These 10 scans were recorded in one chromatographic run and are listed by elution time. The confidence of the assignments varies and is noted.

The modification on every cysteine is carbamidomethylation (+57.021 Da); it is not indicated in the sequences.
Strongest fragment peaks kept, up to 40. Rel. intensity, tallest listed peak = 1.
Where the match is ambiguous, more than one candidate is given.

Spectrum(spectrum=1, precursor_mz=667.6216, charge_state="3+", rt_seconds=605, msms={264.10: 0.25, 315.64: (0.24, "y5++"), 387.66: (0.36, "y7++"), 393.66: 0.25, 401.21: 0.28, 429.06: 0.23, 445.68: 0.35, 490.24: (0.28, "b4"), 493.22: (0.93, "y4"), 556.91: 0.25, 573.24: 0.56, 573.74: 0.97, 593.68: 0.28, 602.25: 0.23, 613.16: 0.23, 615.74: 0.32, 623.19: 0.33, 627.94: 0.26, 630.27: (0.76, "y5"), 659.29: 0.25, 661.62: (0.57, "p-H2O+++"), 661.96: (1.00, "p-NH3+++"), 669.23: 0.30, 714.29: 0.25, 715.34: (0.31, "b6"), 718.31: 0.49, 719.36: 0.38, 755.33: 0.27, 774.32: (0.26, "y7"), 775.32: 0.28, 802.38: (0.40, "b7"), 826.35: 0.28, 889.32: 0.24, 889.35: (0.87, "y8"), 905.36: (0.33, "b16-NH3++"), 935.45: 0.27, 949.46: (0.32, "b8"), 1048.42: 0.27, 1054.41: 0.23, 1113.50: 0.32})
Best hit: TTMRPQSFYDGSHSCAR
ID confidence: 90%

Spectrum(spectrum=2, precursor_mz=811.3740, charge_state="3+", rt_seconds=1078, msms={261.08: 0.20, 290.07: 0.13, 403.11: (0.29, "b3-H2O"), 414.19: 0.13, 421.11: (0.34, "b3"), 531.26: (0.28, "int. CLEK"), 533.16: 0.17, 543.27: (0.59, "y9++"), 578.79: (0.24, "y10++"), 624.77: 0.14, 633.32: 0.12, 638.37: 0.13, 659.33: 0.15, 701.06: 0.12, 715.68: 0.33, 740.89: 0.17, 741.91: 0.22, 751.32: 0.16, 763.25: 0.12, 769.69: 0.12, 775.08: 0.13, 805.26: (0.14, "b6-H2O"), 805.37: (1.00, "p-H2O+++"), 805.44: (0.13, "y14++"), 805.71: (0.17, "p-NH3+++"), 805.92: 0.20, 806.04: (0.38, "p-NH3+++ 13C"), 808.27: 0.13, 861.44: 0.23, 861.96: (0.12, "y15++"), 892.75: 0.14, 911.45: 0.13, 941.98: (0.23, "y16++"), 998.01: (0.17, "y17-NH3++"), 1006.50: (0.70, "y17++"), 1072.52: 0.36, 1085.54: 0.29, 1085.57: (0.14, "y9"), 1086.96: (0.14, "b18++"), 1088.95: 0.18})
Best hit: ECMECLEKPVAPQNDKNEIK
ID confidence: 90%

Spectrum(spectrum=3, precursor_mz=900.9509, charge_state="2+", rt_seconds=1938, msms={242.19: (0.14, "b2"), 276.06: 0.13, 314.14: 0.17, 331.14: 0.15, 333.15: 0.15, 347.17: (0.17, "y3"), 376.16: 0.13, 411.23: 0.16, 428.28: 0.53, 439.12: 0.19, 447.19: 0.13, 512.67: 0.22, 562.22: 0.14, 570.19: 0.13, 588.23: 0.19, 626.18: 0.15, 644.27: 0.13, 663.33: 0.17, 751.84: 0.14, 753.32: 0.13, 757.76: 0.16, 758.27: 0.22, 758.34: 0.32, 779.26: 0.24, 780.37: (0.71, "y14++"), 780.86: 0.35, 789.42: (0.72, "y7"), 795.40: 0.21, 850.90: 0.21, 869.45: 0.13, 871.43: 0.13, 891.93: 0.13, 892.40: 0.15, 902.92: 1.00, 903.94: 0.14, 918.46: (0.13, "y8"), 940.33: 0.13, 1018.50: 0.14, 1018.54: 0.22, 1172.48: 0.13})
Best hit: LKPDNTDVEPFVVDGR
ID confidence: 90%

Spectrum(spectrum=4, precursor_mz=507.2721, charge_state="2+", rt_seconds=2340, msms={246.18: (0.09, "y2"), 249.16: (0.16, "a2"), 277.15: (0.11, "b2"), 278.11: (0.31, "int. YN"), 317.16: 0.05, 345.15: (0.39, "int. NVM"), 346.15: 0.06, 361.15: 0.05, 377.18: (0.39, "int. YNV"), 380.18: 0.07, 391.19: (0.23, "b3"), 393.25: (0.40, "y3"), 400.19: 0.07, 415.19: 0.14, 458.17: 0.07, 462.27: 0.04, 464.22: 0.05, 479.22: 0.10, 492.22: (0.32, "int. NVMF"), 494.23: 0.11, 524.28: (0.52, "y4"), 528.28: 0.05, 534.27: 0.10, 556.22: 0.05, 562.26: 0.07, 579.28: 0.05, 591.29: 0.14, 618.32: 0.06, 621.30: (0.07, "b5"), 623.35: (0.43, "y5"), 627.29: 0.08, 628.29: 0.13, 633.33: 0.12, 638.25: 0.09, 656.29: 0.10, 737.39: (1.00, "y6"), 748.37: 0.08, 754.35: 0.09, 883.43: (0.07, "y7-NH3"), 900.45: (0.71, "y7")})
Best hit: LYNVMFVK
ID confidence: 99%

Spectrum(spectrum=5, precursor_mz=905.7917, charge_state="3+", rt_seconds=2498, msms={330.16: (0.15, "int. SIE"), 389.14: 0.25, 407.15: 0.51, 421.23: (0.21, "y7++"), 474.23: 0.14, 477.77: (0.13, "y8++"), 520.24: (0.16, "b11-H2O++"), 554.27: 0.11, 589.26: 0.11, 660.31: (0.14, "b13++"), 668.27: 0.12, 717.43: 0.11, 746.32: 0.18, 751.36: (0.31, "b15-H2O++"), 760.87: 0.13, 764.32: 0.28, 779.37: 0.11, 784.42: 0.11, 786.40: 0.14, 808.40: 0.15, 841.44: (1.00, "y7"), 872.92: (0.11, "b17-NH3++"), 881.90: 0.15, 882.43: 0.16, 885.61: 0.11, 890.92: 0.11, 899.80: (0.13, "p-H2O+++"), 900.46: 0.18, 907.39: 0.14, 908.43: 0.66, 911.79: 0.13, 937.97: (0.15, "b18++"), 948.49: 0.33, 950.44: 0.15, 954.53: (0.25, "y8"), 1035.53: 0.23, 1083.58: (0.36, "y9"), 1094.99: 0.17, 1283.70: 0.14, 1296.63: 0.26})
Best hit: GTLSTTGHSTNYVLSIELPTDRPQK
ID confidence: 60%
Other contenders: something unlisted (prob. 40%)

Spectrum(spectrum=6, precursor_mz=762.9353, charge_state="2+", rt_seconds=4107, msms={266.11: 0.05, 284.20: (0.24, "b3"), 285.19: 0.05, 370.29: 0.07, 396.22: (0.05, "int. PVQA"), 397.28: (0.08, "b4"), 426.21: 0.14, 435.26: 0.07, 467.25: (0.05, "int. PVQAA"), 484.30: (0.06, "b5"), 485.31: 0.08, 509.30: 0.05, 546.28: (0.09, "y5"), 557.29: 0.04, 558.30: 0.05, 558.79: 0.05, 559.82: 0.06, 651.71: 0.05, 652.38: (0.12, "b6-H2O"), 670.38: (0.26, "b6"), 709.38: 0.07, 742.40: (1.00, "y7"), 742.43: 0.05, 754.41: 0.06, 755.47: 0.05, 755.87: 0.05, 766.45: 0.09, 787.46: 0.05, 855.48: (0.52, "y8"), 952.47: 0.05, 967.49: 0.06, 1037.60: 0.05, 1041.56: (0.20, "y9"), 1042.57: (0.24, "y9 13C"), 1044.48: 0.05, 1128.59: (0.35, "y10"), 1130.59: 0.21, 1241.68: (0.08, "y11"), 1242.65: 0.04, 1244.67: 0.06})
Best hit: GLIISWIPVQAAEK
ID confidence: 90%

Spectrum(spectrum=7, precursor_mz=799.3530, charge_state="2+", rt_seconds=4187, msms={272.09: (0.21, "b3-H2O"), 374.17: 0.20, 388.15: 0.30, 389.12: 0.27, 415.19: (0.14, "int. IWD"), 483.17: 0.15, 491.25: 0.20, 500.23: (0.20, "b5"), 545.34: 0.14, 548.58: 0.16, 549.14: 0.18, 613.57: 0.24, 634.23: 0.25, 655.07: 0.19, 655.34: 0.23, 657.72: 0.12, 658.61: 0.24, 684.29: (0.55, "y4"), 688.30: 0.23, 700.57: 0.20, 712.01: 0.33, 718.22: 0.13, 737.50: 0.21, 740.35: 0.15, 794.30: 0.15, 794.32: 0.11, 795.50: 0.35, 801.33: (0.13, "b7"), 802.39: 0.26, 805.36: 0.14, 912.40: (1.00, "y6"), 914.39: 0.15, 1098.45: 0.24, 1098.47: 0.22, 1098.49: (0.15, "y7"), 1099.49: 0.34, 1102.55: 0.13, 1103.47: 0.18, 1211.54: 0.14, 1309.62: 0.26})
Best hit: SSDPIWDLYCWR
ID confidence: 90%

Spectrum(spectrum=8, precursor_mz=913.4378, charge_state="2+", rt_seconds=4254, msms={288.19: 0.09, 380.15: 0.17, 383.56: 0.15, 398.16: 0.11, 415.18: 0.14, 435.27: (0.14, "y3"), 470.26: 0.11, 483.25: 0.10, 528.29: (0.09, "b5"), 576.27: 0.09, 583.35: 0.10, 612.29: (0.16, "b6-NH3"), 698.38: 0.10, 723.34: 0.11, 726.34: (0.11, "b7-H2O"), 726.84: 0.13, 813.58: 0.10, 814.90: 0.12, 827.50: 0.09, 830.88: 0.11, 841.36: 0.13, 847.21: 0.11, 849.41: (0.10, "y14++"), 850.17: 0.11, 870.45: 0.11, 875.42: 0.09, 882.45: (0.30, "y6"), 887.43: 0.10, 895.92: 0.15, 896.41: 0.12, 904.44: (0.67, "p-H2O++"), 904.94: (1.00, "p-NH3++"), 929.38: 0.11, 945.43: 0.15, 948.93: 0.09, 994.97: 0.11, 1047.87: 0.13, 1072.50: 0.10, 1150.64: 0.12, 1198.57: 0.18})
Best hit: QQGTLTDAEWNFFLR
ID confidence: 90%

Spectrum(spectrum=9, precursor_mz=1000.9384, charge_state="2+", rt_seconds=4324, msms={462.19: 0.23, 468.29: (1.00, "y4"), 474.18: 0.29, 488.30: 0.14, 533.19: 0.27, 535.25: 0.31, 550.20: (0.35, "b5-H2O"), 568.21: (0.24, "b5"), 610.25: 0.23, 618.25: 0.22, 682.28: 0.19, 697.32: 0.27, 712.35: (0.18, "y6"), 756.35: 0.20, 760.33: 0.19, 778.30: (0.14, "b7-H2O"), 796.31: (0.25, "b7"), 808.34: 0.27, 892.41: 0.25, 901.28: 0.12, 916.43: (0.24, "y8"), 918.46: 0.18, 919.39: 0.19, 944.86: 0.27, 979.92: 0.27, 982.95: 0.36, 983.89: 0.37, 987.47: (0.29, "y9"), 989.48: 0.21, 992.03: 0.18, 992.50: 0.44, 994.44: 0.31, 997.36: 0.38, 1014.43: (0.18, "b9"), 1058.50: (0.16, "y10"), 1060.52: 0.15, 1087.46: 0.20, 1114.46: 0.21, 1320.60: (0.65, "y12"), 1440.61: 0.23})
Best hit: EGMSYLDFAAGFEDPPVR
ID confidence: 90%

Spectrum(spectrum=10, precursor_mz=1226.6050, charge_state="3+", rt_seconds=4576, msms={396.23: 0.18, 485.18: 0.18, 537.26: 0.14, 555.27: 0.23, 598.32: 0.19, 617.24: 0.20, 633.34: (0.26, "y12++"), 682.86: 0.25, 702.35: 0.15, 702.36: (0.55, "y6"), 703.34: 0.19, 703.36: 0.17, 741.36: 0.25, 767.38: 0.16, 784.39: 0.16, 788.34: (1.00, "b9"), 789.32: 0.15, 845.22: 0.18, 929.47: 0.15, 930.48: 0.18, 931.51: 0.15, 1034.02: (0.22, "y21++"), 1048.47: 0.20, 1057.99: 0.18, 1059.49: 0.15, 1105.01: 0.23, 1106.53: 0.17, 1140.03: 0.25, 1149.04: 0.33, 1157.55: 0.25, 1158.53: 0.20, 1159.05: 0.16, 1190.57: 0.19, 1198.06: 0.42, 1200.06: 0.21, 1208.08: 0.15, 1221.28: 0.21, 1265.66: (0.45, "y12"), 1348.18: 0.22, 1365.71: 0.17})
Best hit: GDTPASSTAPTEAAQIISAAGDTLSVPAPAVQPEESLK
ID confidence: 60%
Other contenders: something unlisted (prob. 40%)

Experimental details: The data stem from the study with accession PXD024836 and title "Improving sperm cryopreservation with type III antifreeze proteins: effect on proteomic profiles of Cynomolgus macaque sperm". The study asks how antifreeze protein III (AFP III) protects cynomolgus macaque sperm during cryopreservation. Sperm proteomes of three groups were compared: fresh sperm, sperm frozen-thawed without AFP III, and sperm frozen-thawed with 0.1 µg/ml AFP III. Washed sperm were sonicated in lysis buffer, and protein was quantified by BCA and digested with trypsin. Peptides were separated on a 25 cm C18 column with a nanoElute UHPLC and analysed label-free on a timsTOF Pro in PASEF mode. Conditions of this sample: organism: Macaca fascicularis; material: sperm. Proteolysis was carried out with trypsin. Instrument | timsTOF Pro.